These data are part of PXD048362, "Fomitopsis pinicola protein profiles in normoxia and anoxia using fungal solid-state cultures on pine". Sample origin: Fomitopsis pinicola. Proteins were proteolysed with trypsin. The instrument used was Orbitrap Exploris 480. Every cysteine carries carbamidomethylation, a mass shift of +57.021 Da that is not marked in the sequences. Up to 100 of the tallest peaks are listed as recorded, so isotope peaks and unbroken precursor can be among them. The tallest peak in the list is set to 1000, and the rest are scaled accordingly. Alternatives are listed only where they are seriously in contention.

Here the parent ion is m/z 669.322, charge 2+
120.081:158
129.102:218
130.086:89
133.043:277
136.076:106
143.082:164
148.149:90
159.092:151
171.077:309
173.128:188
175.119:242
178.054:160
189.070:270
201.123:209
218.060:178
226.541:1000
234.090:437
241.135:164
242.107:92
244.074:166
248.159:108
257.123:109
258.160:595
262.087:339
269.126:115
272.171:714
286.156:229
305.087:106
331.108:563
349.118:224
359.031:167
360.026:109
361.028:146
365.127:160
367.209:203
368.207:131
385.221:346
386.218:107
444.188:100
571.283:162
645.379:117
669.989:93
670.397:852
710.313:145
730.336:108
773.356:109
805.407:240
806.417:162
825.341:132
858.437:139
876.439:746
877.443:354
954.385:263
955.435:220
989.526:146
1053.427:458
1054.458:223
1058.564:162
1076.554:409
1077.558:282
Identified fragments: 120.081 imm(F) | 129.102 y(1)-H2O | 130.086 y(1)-NH3 | 133.043 a(1) | 234.090 a(2) | 244.074 b(2)-H2O | 248.159 y(2) | 262.087 b(2) | 331.108 b(3)-H2O | 349.118 b(3) | 367.209 y(3)-H2O | 385.221 y(3) | 444.188 b(4)-H2O | 645.379 y(5) | 805.407 y(6) | 806.417 y(6)+i | 858.437 y(7)-H2O | 876.439 y(7) | 877.443 y(7)+i | 989.526 y(8) | 1058.564 y(9)-H2O | 1076.554 y(9) | 1077.558 y(9)+i
Proposed sequence: CTSIACFLHTK
Probability: 99%
Other candidates: none
Molecular formula: C57H92N16O17S2
Monoisotopic mass: 1336.6268 Da
Bond coverage: 7 of 10
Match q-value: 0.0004
From protein: Peptidase A1 domain-containing protein (FOMPIDRAFT_1022337, S8EKF6)
Order not fixed by the main ion series: C1-T2, F7-L8, T10-K11